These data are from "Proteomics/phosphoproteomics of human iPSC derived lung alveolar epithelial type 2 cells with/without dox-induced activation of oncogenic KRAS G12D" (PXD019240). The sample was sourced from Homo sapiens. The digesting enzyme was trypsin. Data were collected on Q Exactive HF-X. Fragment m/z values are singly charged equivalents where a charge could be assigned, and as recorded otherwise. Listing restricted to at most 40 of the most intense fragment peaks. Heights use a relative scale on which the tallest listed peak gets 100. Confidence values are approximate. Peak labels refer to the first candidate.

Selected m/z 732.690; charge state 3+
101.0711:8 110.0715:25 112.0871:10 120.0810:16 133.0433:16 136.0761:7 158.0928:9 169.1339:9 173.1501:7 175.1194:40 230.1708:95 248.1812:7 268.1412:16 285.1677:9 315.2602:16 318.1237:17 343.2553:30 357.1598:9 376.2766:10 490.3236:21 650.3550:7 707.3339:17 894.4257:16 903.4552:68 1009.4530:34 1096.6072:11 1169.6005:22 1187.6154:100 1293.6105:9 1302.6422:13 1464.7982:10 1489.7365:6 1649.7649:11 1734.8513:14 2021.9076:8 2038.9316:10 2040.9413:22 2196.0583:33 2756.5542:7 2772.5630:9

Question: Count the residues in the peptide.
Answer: It contains 15 residues.

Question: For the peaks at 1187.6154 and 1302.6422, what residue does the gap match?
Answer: Subtraction gives 115.0268, which matches the residue mass of aspartate (D) (115.0269).

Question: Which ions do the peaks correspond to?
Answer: 1187.6154: y(9), 230.1708: tag ion, 903.4552: y(7), 175.1194: y(1), 1009.4530: b(6), 2196.0583: prec, 343.2553: b(1), 490.3236: b(2), 707.3339: y(5), 318.1237: y(2)-NH3, 894.4257: b(5), 120.0810: immonium F, 133.0433: immonium C(cam), 315.2602: a(1), 1302.6422: y(10), 1649.7649: b(11), 112.0871: immonium R-NH3, 158.0928: y(1)-NH3, 357.1598: PVC[+57.0215] internal, 285.1677: QR internal, 1293.6105: b(8), 101.0711: immonium Q, 650.3550: b(3), 1489.7365: b(10)

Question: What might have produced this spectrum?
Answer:
* [+229.1629]-LFC[+57.0215]EDDQRPVC[+57.0215]LVC[+57.0215]R	99%